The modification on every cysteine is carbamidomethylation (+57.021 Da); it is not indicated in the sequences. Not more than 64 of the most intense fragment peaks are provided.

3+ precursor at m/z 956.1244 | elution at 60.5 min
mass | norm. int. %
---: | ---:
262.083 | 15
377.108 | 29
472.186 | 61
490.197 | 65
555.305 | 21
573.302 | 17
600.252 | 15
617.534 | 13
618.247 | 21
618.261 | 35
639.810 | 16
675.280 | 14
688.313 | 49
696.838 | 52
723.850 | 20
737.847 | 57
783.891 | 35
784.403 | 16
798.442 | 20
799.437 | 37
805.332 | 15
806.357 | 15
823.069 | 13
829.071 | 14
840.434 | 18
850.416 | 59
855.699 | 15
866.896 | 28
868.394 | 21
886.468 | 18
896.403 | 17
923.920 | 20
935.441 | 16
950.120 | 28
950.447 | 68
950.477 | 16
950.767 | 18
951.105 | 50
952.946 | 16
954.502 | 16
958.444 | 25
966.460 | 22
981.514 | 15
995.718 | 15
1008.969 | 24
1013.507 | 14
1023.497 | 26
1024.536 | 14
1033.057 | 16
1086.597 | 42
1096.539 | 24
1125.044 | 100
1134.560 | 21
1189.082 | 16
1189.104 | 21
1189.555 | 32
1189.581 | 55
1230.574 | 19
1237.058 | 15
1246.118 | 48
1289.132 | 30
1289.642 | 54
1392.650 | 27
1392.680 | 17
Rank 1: CESLQGFIMTHAVGGGSGGGLGCLIMEK (prob. 90%)
Monoisotopic mass: 2865.3282 Da | Precursor mass error: +8.1 ppm | Bond coverage: 13 of 27 | From protein: Tubulin-like protein CetZ (NEF87_000709, A0ABY6HLN9) | Protein positions: 126-153 | Species: Candidatus Lokiarchaeum | Observed mass: 2865.351 Da | Order not fixed by the main ion series: C1-E2, F7-I8, M9-A12, G16-S17, G20-L21, G22-I25, M26-K28
Annotated peaks: a2 = 262.083, b3 = 377.108, b4-H2O = 472.186, b4 = 490.197, b5-H2O = 600.252, b5 = 618.261, y13(2+) = 639.810, b6 = 675.280, b12(2+) = 688.313, y15(2+) = 696.838, b13(2+) = 737.847, b7-NH3 = 805.332, y7 = 850.416, b17(2+) = 866.896, b19(2+) = 923.920, b8 = 935.441, p-H2O(3+) = 950.120, p-NH3(3+) = 950.447, y20(2+) = 966.460, b21(2+) = 1008.969, y22(2+) = 1096.539, y23(2+) = 1125.044, y11 = 1134.560, y24(2+) = 1189.082, b25(2+) = 1230.574, y26(2+) = 1289.132, y26(2+) M+1 = 1289.642, y15 = 1392.650

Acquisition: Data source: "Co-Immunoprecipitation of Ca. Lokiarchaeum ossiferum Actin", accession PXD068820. Organism(s): Candidatus Lokiarchaeum ossiferum. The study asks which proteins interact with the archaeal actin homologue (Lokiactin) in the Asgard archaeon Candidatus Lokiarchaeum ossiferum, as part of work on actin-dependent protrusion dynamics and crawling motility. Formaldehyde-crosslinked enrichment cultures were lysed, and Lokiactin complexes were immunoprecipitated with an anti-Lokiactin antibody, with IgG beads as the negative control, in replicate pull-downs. Experimental condition: material: formaldehyde-crosslinked cell lysate; treatment: IgG beads (control); extract: immunoprecipitation, on-bead digest. Protease: trypsin. Instrument of acquisition: timsTOF HT.